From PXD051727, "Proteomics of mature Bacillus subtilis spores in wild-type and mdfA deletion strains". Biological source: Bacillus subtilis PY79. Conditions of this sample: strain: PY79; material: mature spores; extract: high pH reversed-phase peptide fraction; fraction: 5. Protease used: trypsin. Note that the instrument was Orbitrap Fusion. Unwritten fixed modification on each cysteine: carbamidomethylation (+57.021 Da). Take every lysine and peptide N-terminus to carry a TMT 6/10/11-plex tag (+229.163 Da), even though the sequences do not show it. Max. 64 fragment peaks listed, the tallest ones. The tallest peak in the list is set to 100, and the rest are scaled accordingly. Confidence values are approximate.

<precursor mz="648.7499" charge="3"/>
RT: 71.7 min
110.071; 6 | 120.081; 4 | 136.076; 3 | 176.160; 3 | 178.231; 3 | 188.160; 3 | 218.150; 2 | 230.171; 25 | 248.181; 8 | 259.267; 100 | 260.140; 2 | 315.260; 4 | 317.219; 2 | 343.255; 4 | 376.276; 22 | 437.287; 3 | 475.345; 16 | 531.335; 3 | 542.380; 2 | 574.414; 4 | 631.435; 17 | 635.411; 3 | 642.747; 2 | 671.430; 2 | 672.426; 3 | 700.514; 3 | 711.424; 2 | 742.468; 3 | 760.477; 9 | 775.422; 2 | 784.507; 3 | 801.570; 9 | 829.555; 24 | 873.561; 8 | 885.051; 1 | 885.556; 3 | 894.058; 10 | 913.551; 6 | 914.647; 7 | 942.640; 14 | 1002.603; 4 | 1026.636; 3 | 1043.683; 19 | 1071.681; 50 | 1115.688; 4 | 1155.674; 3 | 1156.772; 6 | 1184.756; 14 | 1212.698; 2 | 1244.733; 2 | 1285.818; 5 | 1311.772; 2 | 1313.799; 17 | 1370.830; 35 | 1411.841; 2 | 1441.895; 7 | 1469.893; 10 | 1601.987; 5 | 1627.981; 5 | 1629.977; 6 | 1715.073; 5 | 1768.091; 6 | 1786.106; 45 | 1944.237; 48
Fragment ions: y1 at 376.276 | y2 at 475.345 | y3 at 574.414 | y4 at 631.435 | y5 at 760.477 | y6 at 873.561 | y6^2 at 437.287 | y7 at 1002.603 | y8 at 1115.688 | y9 at 1244.733 | y10 at 1601.987 | b1 at 343.255 | b2 at 700.514 | b3 at 829.555 | b4 at 942.640 | b5 at 1071.681 | b6 at 1184.756 | b7 at 1313.799 | b8 at 1370.830 | b9 at 1469.893 | y5-18 at 742.468 | a1 at 315.260 | a4 at 914.647 | a5 at 1043.683 | a6 at 1156.772 | a7 at 1285.818 | a9 at 1441.895 | prec-18^3 at 642.747 | prec at 1944.237 | cleaved tag at 230.171
Peptide call: LKELELEGVVK (confidence 0.99)
Precursor neutral mass: 1943.228 Da | Order not shown by the fragments: none